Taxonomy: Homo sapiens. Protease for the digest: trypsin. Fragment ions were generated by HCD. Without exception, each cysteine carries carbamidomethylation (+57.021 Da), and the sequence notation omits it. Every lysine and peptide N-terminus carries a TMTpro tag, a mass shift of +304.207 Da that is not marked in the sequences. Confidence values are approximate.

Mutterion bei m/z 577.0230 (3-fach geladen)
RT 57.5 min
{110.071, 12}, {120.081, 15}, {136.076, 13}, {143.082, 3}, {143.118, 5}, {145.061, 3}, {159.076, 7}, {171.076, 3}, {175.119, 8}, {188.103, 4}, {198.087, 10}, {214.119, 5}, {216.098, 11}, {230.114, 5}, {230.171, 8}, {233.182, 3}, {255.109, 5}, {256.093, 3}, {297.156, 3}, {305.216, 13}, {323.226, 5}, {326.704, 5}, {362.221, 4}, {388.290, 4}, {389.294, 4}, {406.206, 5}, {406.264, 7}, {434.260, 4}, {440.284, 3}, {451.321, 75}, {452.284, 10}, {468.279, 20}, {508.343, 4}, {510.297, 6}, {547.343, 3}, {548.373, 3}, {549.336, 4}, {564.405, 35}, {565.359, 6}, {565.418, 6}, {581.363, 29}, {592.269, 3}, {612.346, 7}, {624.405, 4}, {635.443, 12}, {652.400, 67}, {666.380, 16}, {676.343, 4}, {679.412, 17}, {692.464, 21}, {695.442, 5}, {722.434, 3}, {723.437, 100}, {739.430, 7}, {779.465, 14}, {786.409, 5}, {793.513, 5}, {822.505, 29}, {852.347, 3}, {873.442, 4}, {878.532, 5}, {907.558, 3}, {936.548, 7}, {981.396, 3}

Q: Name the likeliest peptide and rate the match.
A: YLAAVNTGAIK 99%

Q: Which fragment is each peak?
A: 723.437 (b4), 451.321 (y1), 652.400 (b3), 564.405 (y2), 581.363 (b2), 822.505 (b5), 692.464 (y4), 468.279 (b1), 305.216 (tag ion), 136.076 (immonium Y), 635.443 (y3), 216.098 (NT internal), 198.087 (NT-H2O internal), 159.076 (TG internal), 936.548 (b6), 214.119 (VN internal), 793.513 (y5), 695.442 (a4), 230.114 (TGA internal), 624.405 (a3), 188.103 (NT-CO internal), 440.284 (a1), 907.558 (y6), 143.082 (AA internal)